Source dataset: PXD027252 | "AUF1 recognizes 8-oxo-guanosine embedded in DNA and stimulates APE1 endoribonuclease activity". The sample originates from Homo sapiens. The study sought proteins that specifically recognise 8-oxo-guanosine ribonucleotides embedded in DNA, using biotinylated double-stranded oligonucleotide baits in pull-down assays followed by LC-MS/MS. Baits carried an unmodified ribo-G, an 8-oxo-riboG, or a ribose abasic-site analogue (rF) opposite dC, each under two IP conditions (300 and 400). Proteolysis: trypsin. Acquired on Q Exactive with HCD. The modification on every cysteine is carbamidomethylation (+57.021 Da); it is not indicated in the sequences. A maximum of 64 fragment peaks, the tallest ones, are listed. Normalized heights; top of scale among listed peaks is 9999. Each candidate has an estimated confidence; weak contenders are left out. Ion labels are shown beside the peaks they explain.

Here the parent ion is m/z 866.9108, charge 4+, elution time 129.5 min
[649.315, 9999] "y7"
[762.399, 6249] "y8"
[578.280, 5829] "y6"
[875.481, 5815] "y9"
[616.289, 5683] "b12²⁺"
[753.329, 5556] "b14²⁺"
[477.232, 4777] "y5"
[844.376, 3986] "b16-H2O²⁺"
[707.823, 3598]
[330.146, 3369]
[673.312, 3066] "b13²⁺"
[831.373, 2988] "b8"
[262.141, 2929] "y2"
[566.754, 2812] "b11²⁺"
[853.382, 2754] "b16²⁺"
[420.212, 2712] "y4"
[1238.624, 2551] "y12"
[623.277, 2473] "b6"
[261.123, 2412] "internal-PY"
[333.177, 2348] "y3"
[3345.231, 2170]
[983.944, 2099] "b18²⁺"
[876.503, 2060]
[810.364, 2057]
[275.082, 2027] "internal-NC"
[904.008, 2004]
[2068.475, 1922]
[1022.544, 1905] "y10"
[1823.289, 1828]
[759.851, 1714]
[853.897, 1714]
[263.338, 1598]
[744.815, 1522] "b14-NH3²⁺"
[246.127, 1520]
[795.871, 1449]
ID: PSHSVDAHTAEVNCLSFNPYSEFILATGSADK
Posterior probability: 0.99
Molecular formula: C151H226N40O52S
Monoisotopic mass: 3463.5990 Da
Matched intensity: 75%
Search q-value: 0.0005
Protein match: Histone-binding protein RBBP4 (RBBP4, Q09028)
Stretches of unproven order: P1-D6, A7-H8, T9-E11, L15-S16, F17-N18, P19-Y20, S21-E22, D31-K32